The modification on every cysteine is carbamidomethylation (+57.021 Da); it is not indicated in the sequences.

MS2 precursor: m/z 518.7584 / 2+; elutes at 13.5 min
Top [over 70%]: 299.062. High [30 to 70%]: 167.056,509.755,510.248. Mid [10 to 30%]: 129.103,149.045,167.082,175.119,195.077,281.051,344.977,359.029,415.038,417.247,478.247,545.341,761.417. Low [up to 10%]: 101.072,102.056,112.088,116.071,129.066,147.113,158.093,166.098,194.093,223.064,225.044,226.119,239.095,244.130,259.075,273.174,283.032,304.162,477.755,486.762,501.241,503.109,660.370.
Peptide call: QM(+15.99)TDKLER, probability 0.99
Mods: oxidation on M2 | Monoisotopic mass: 1035.5019 Da | Precursor mass error: +0.3 ppm | Backbone bonds with an ion: 6 of 7 | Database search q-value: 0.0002 | Order not shown by the fragments: Q1-M2
Assignments:
| m/z | ion |
|---|---|
| 101.072 | a1 |
| 102.056 | Imm-E |
| 112.088 | Imm-R-17 |
| 158.093 | y1-17 |
| 175.119 | y1 |
| 259.075 | b2-17 |
| 273.174 | y4(2+) |
| 304.162 | y2 |
| 417.247 | y3 |
| 486.762 | precursor-64(2+) |
| 509.755 | precursor-18(2+) |
| 510.248 | precursor-17(2+) |
| 545.341 | y4 |
| 660.370 | y5 |
| 761.417 | y6 |

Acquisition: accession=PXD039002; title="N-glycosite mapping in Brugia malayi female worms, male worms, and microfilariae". Sample from Brugia malayi. Conditions of this sample: material: whole worms; time: adult male; treatment: PNGase F deglycosylation in 18O water; extract: total tryptic peptides (no enrichment). For digestion, trypsin was used. Analysis was carried out on Q Exactive.